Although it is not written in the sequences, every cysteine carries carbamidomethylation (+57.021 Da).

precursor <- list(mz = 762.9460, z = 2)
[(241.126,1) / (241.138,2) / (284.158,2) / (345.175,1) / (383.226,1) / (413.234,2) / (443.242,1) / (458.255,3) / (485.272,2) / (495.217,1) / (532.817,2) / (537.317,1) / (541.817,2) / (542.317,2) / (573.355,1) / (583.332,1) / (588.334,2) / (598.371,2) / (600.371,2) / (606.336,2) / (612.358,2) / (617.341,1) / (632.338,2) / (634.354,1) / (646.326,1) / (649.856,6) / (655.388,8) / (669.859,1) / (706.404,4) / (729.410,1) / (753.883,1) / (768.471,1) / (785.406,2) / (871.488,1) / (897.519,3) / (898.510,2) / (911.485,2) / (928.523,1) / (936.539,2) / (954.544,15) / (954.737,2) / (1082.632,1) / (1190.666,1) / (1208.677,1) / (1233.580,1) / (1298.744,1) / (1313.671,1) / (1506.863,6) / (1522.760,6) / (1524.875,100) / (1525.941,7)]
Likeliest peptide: LLSEKGELGPIAAAR
How sure: almost certain
Molecular formula: C67H117N19O21
Calculated mass: 1523.8671 Da
Error: +6.8 ppm
Share of listed intensity explained: 70%
Backbone bonds with an ion: 10 of 14
Precursor neutral mass: 1523.877 Da
Order taken from the database: P10-A12, A13-R15
Peak annotations:
int. SEK: 345.18
b4: 443.24
y11-H2O++: 532.82
y11++: 541.82
y6: 598.37
y12++: 606.34
y13++: 649.86
y7: 655.39
y14++: 706.40
y8: 768.47
y9: 897.52
y10-H2O: 936.54
y10: 954.54
y11: 1082.63
b12-H2O: 1190.67
b12: 1208.68
p: 1524.88

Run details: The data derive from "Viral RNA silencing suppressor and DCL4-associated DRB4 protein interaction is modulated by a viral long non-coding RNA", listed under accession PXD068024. The material is from Nicotiana benthamiana. Sample details: material: leaf; treatment: TurboID-EYFP-p14 (bait); extract: streptavidin enrichment of biotinylated proteins; dose: 200 µM biotin; time: 40 h post-infiltration plus 6 h biotin; method: timsTOF Pro 2, DDA. The protease used was trypsin.